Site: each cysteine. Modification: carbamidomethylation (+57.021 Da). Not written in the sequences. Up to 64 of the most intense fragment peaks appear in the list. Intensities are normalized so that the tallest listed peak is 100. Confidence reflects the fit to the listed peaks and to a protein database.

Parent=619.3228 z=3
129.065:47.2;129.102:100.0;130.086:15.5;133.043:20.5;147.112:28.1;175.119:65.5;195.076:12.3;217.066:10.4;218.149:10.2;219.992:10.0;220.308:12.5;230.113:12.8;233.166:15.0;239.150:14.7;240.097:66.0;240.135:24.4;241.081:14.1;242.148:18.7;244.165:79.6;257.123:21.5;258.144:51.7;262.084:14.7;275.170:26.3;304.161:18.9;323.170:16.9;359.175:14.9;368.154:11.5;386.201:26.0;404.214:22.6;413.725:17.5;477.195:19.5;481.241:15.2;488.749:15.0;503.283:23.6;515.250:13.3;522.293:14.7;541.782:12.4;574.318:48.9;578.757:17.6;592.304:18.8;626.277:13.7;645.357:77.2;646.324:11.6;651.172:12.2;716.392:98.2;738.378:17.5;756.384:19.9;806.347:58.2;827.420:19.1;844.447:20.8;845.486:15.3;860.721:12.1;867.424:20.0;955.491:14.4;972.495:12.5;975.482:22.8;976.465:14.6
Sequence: QKEEQLQQQAAAVEQK
Certainty: confident, 99%
Mods: none
Chemical formula: C77H130N24O29
Theoretical neutral mass: 1854.9436 Da
Error: +1.6 ppm
Matched intensity: 53%
Bonds covered: 12 of 15
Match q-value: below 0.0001
Source protein: Calponin-homology (CH) domain-containing protein (TRIADDRAFT_58054, B3S2K1)
Position in protein: 569-584
Measured neutral mass: 1854.947 Da
Stretches of unproven order: Q1-E3, Q5-L6
Fragment matches:
ion	m/z
y1-18	129.102
y1-17	130.086
y1	147.112
b2-18	239.150
b2-17	240.135
internal QL	242.148
internal QQ	257.123
y2-17	258.144
y2	275.170
b3	386.201
y3	404.214
y8-18^2	413.725
y4	503.283
b4	515.250
y10-18^2	541.782
y5	574.318
b5-17	626.277
y6	645.357
y7	716.392
b6-18	738.378
b6	756.384
y8-17	827.420
y8	844.447
b7-17	867.424
y9-17	955.491
y9	972.495

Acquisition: Sample: Trichoplax sp. H2. Enzyme used for proteolysis: trypsin. Precursors were fragmented using HCD; instrument: Q Exactive.